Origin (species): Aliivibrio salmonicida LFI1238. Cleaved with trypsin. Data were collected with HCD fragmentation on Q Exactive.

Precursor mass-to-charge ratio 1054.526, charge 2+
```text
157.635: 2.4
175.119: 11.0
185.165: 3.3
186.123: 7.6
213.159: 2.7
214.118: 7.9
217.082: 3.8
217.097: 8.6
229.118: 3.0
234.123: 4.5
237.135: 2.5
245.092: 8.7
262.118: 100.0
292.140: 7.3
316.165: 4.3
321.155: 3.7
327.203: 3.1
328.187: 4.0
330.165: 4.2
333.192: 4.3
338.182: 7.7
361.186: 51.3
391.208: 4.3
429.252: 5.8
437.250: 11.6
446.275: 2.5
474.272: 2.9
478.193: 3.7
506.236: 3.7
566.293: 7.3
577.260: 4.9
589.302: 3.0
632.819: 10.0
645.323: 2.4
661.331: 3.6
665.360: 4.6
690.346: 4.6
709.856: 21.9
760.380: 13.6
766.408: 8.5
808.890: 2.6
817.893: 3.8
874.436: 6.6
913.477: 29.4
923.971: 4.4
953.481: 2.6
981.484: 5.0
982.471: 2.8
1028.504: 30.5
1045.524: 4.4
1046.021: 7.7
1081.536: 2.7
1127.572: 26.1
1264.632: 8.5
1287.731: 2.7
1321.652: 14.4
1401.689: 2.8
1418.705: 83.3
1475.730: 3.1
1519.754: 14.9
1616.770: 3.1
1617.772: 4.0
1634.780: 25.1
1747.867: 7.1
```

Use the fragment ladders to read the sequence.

A neutral mass of 2107.037 Da follows from the precursor at m/z 1054.526 with charge 2+.

With water plus a proton (19.018) as the starting point, the y ladder from the C-terminus reads:
y1 175.119: +156.101 = R
y2 338.182: +163.063 = Y
y3 437.250: +99.068 = V
y4 566.293: +129.043 = E
y5 665.360: +99.067 = V
y6 766.408: +101.048 = T
y7 913.477: +147.069 = F
y8 1028.504: +115.027 = D
y9 1127.572: +99.068 = V
y10 1264.632: +137.060 = H
y11 1321.652: +57.020 = G
y12 1418.705: +97.053 = P
y13 1519.754: +101.049 = T
y14 1634.780: +115.026 = D
y15 1747.867: +113.087 = L/I
Subtract the last y ion from the whole peptide (MH+): 360.18 = a gap, not read here

The b ions, taken from the N-terminus, build up from a proton (1.007):
b2 262.118: +261.111 = a gap that could be F + N
b3 361.186: +99.068 = V
b4 474.272: +113.086 = L/I
b5 589.302: +115.030 = D
b6 690.346: +101.044 = T
b? 981.484: +291.138 = a gap that could be Q + Y

Partial sequence: <gap 261.111>VLDTPGHVDFTVEVYR. I and L are not distinguished.

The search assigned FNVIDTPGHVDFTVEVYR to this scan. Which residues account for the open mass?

261.111: FN, 261.111 by calculation
Peptide mass: 2107.037 Da (calculated).

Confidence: very strong, 99%
Annotated peaks: y1 at 175.119, internal-VI-CO at 185.165, internal-NV-CO at 186.123, internal-VI at 213.159, internal-NV at 214.118, internal-DT at 217.082, internal-ID at 229.118, a2 at 234.123, internal-HV at 237.135, b2-NH3 at 245.092, b2 at 262.118, internal-PGH at 292.140, y2-NH3 at 321.155, internal-NVI at 327.203, internal-VID at 328.187, internal-IDT at 330.165, a3 at 333.192, y2 at 338.182, b3 at 361.186, internal-PGHV at 391.208, y3 at 437.250, a4 at 446.275, b4 at 474.272, internal-PGHVD at 506.236, y4 at 566.293, b5 at 589.302, y10++ at 632.819, y11++ at 661.331, y5 at 665.360, b6 at 690.346, y12++ at 709.856, y13++ at 760.380, y6 at 766.408, y14-H2O++ at 808.890, y14++ at 817.893, y15++ at 874.436, y7 at 913.477, y16++ at 923.971, a9 at 953.481, b9 at 981.484, y8 at 1028.504, precursor-H2O++ at 1045.524, precursor-NH3++ at 1046.021, y9 at 1127.572, y10 at 1264.632, y11 at 1321.652, y12-NH3 at 1401.689, y12 at 1418.705, y13 at 1519.754, y14-H2O at 1616.770, y14-H2O isotope at 1617.772, y14 at 1634.780, y15 at 1747.867